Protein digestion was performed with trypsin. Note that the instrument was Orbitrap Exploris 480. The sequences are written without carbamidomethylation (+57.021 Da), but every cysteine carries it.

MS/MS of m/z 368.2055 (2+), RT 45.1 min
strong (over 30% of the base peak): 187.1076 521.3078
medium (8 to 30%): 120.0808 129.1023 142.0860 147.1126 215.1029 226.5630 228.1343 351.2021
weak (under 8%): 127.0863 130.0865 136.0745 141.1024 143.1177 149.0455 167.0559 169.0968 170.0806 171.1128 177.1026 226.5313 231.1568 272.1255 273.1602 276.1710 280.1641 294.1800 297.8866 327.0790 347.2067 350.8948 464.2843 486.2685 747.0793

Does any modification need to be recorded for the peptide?
No modifications to list.

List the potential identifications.
DVGLGFK, high, 99%

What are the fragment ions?
F immonium = 120.0808; y1-H2O = 129.1023; y1-NH3 = 130.0865; internal GL-CO = 143.1177; y1 = 147.1126; internal GL = 171.1128; a2 = 187.1076; b2 = 215.1029; internal GLG = 228.1343; b3 = 272.1255; y2-H2O = 276.1710; y2 = 294.1800; y3 = 351.2021; y4 = 464.2843; y5 = 521.3078